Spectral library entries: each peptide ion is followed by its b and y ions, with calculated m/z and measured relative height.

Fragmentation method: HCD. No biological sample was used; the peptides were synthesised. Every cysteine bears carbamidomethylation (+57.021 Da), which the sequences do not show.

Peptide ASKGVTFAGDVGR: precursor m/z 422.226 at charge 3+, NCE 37
```
159.0764 1 (b(2))
175.1190 28 (y(1))
232.1404 22 (y(2))
287.1714 2 (b(3))
331.2088 100 (y(3))
344.1928 4 (b(4))
443.2613 6 (b(5))
446.2358 16 (y(4))
503.2572 70 (y(5))
544.3090 12 (b(6))
574.2944 46 (y(6))
691.3774 4 (b(7))
721.3628 7 (y(7))
```

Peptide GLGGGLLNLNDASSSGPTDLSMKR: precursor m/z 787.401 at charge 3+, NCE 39
```
171.1128 42 (b(2))
175.1190 81 (y(1))
228.1343 75 (b(3))
285.1557 34 (b(4))
303.2139 16 (y(2))
342.1772 19 (b(5))
434.2544 14 (y(3))
455.2613 14 (b(6))
474.2526 10 (y(8)(2+))
502.7633 5 (y(9)(2+))
521.2864 40 (y(4))
546.2793 5 (y(10)(2+))
568.3453 5 (b(7))
634.3705 100 (y(5))
668.8299 3 (y(13)(2+))
749.3975 26 (y(6))
783.3649 3 (y(15)(2+))
850.4451 22 (y(7))
947.4979 43 (y(8))
1004.5193 45 (y(9))
1091.5514 33 (y(10))
1093.5415 7 (b(23)(2+))
1178.5834 30 (y(11))
1265.6155 35 (y(12))
1336.6526 19 (y(13))
1451.6794 11 (y(14))
1565.7224 12 (y(15))
1678.8065 3 (y(16))
```

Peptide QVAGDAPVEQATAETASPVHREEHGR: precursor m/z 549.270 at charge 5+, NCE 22
```
228.1343 5 (b(2))
299.1714 2 (b(3))
372.8601 5 (y(9)(3+))
401.8708 4 (y(10)(3+))
425.5498 2 (y(11)(3+))
459.2324 8 (y(12)(3+))
460.7259 2 (y(7)(2+))
471.2198 8 (b(5))
498.2419 13 (y(4))
502.2466 25 (y(13)(3+))
525.9256 20 (y(14)(3+))
542.2569 100 (b(6))
558.7865 25 (y(9)(2+))
559.6082 67 (y(15)(3+))
583.2872 74 (y(16)(3+))
602.3025 29 (y(10)(2+))
625.9734 53 (y(17)(3+))
637.8210 22 (y(11)(2+))
639.3097 13 (b(7))
668.9876 69 (y(18)(3+))
688.3449 37 (y(12)(2+))
702.0104 26 (y(19)(3+))
734.3613 24 (y(20)(3+))
738.3781 28 (b(8))
752.8662 28 (y(13)(2+))
758.0403 2 (y(21)(3+))
788.3848 21 (y(14)(2+))
796.3827 1 (y(22)(3+))
838.9086 16 (y(15)(2+))
867.4207 7 (b(9))
874.4272 12 (y(16)(2+))
938.4564 3 (y(17)(2+))
995.4792 1 (b(10))
```

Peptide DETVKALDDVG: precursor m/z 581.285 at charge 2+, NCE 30
```
175.1077 12 (y(2))
245.0768 26 (b(2))
346.1245 12 (b(3))
445.1929 5 (b(4))
494.2351 4 (b(9)(2+))
573.2878 2 (b(5))
644.3250 9 (b(6))
717.3777 7 (y(7))
757.4091 10 (b(7))
816.4462 3 (y(8))
872.4360 8 (b(8))
917.4938 7 (y(9))
987.4630 100 (b(9))
```

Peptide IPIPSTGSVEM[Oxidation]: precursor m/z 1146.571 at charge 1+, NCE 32
```
166.0532 6 (y(1))
211.1441 32 (b(2))
295.0958 17 (y(2))
324.2282 10 (b(3))
394.1642 11 (y(3))
421.2809 8 (b(4))
481.1963 3 (y(4))
508.3130 6 (b(5))
538.2177 5 (y(5))
609.3607 5 (b(6))
639.2654 13 (y(6))
666.3821 4 (b(7))
726.2974 3 (y(7))
753.4141 11 (b(8))
823.3502 100 (y(8))
852.4825 10 (b(9))
936.4343 4 (y(9))
981.5251 10 (b(10))
1033.4871 7 (y(10))
```

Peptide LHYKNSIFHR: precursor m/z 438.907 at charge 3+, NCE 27
```
156.5926 1 (y(2)(2+))
175.1190 20 (y(1))
230.1268 9 (y(3)(2+))
251.1503 43 (b(2))
286.6688 2 (y(4)(2+))
312.1779 16 (y(2))
328.6794 3 (b(5)(2+))
330.1848 2 (y(5)(2+))
372.1954 5 (b(6)(2+))
387.2063 2 (y(6)(2+))
414.2136 7 (b(3))
428.7374 4 (b(7)(2+))
451.2538 10 (y(7)(2+))
459.2463 100 (y(3))
532.7855 43 (y(8)(2+))
542.3085 3 (b(4))
570.8011 2 (b(9)(2+))
572.3303 13 (y(4))
601.3149 22 (y(9)(2+))
656.3515 2 (b(5))
659.3624 15 (y(5))
743.3835 7 (b(6))
773.4053 20 (y(6))
856.4676 1 (b(7))
901.5002 3 (y(7))
```

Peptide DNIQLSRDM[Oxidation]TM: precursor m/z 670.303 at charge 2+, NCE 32
```
150.0583 6 (y(1))
230.0771 100 (b(2))
251.1060 8 (y(2))
343.1612 23 (b(3))
471.2198 6 (b(4))
584.3038 3 (b(5))
669.2695 9 (y(5))
756.3015 50 (y(6))
827.4370 4 (b(7))
869.3856 61 (y(7))
942.4639 9 (b(8))
997.4442 52 (y(8))
1089.4994 6 (b(9))
1110.5282 8 (y(9))
```

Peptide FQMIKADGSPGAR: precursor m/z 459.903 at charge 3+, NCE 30
```
175.1190 12 (y(1))
200.6188 47 (y(4)(2+))
244.1348 3 (y(5)(2+))
246.1561 2 (y(2))
276.1343 61 (b(2))
303.1775 19 (y(3))
400.2303 79 (y(4))
407.1747 11 (b(3))
429.7250 100 (y(9)(2+))
486.2671 24 (y(10)(2+))
487.2623 9 (y(5))
520.2588 2 (b(4))
544.2838 43 (y(6))
551.7873 61 (y(11)(2+))
615.8166 17 (y(12)(2+))
659.3107 39 (y(7))
730.3478 68 (y(8))
858.4428 29 (y(9))
971.5269 6 (y(10))
```

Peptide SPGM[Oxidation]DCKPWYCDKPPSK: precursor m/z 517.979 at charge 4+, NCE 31
```
147.1128 38 (y(1))
185.0921 30 (b(2))
186.1200 3 (y(5)(3+))
214.6288 20 (y(4)(2+))
234.1448 11 (y(2))
242.1135 9 (b(3))
278.6763 9 (y(5)(2+))
331.1976 25 (y(3))
389.1489 5 (b(4))
416.2051 8 (y(7)(2+))
426.5376 32 (y(10)(3+))
428.2504 94 (y(4))
497.7368 19 (y(8)(2+))
504.1759 20 (b(5))
522.5795 35 (y(12)(3+))
538.2204 4 (b(9)(2+))
556.3453 25 (y(5))
560.9218 7 (y(13)(3+))
590.7764 15 (y(9)(2+))
609.9336 10 (y(14)(3+))
612.5898 12 (b(15)(3+))
628.9407 46 (y(15)(3+))
639.3028 100 (y(10)(2+))
661.2917 39 (y(16)(3+))
664.2065 6 (b(6))
671.3723 20 (y(6))
699.7674 4 (b(11)(2+))
703.3503 11 (y(11)(2+))
757.2809 4 (b(12)(2+))
783.3656 11 (y(12)(2+))
831.4029 31 (y(7))
840.8791 21 (y(13)(2+))
869.8547 5 (b(14)(2+))
942.9075 5 (y(15)(2+))
994.4662 22 (y(8))
1180.5455 4 (y(9))
1277.5983 10 (y(10))
```

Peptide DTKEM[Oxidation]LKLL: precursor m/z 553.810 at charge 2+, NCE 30
```
132.1019 13 (y(1))
217.0819 15 (b(2))
245.1860 63 (y(2))
345.1768 4 (b(3))
373.2809 16 (y(3))
431.7206 15 (b(7)(2+))
445.7726 41 (y(7)(2+))
486.3650 6 (y(4))
488.2626 100 (b(8)(2+))
496.2964 87 (y(8)(2+))
621.2549 14 (b(5))
633.4004 8 (y(5))
734.3389 35 (b(6))
762.4430 19 (y(6))
862.4339 36 (b(7))
890.5380 9 (y(7))
975.5179 4 (b(8))
```

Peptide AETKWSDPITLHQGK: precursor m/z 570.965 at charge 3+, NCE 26
```
201.0870 16 (b(2))
204.1343 3 (y(2))
235.1295 1 (y(4)(2+))
291.6715 4 (y(5)(2+))
302.1347 3 (b(3))
332.1928 8 (y(3))
342.1954 16 (y(6)(2+))
398.7374 1 (y(7)(2+))
409.6876 6 (b(7)(2+))
430.2296 3 (b(4))
447.2638 98 (y(8)(2+))
458.2140 27 (b(8)(2+))
469.2518 24 (y(4))
504.7773 3 (y(9)(2+))
514.7560 1 (b(9)(2+))
548.2933 4 (y(10)(2+))
582.3358 22 (y(5))
616.3090 3 (b(5))
641.3329 13 (y(11)(2+))
683.3835 100 (y(6))
690.3513 7 (b(12)(2+))
703.3409 3 (b(6))
705.3804 8 (y(12)(2+))
754.3806 4 (b(13)(2+))
755.9042 22 (y(13)(2+))
782.8914 3 (b(14)(2+))
796.4676 8 (y(7))
818.3679 72 (b(7))
893.5203 10 (y(8))
915.4207 17 (b(8))
1008.5472 1 (y(9))
1028.5048 6 (b(9))
1281.6586 1 (y(11))
```

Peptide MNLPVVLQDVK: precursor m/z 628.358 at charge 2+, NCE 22
```
147.1128 2 (y(1))
246.0907 85 (b(2))
246.1812 4 (y(2))
359.1747 61 (b(3))
361.2082 3 (y(3))
449.2738 21 (y(8)(2+))
456.2275 1 (b(4))
489.2667 5 (y(4))
505.8159 21 (y(9)(2+))
555.2960 3 (b(5))
562.8373 1 (y(10)(2+))
602.3508 8 (y(5))
654.3643 3 (b(6))
701.4192 7 (y(6))
767.4484 2 (b(7))
800.4876 6 (y(7))
897.5404 100 (y(8))
1010.6245 10 (y(9))
1124.6674 3 (y(10))
```

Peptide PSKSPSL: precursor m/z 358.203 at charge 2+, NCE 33
```
132.1019 45 (y(1))
185.0921 52 (b(2))
200.6132 6 (b(4)(2+))
219.1339 37 (y(2))
249.1396 11 (b(5)(2+))
292.6556 16 (b(6)(2+))
313.1870 23 (b(3))
316.1867 100 (y(3))
400.2191 36 (b(4))
403.2187 46 (y(4))
531.3137 11 (y(5))
584.3038 8 (b(6))
618.3457 49 (y(6))
```